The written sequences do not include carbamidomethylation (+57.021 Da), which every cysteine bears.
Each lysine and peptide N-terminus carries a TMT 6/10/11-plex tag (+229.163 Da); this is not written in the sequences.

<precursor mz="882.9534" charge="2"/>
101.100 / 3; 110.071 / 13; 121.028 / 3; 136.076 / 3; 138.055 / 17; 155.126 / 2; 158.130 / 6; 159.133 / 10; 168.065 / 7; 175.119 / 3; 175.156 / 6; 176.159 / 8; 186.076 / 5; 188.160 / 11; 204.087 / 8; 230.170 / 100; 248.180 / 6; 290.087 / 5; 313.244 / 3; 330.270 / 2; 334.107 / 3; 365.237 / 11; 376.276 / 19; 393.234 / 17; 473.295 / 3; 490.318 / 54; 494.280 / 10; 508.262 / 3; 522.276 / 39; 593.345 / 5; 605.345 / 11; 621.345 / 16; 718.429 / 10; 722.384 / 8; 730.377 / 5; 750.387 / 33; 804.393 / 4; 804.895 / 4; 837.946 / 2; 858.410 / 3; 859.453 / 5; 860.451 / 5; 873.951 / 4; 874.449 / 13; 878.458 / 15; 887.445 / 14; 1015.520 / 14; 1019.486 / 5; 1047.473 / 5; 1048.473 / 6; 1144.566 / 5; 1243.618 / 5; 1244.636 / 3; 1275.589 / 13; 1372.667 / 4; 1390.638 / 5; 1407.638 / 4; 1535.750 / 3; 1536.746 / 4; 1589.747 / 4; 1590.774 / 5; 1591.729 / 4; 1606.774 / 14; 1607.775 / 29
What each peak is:
110.071,imm(H)
136.076,imm(Y)
230.170,cleaved tag
365.237,a1
376.276,y1
393.234,b1
473.295,y2-NH3
490.318,y2
494.280,a2
508.262,y6(2+)
522.276,b2
593.345,a3
605.345,y3
621.345,b3
718.429,y4
750.387,b4
859.453,a5
860.451,y5-H2O
873.951,precursor-H2O(2+)
878.458,y5
887.445,b5
1015.520,y6
1019.486,a6
1047.473,b6
1048.473,b6 iso1
1144.566,y7
1243.618,y8
1275.589,b8
1372.667,y9
Rank 1: YEVEHCLDNK
How sure: high, 99%
Elemental formula: C71[13C]8H123N17[15N]2O24S
Mass error: +0.2 ppm
Matched intensity: 67%
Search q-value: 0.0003
Taxon: Bos taurus

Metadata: The sample was taken from Bos taurus. The study asked whether the serum proteome of dairy cows reveals biomarkers of retained placenta. Serum collected 12-24 h after calving from 9 cows with retained placenta and 6 with physiologic puerperium was compared by TMT-labelled LC-MS/MS, with each run holding five samples plus a pooled internal standard. Experimental condition: material: serum; time: 12-24 h after calving; mixed groups: retained placenta and physiologic puerperium samples plus pooled internal standard. The digesting enzyme was trypsin. The mass spectrometer used for acquisition was Q Exactive.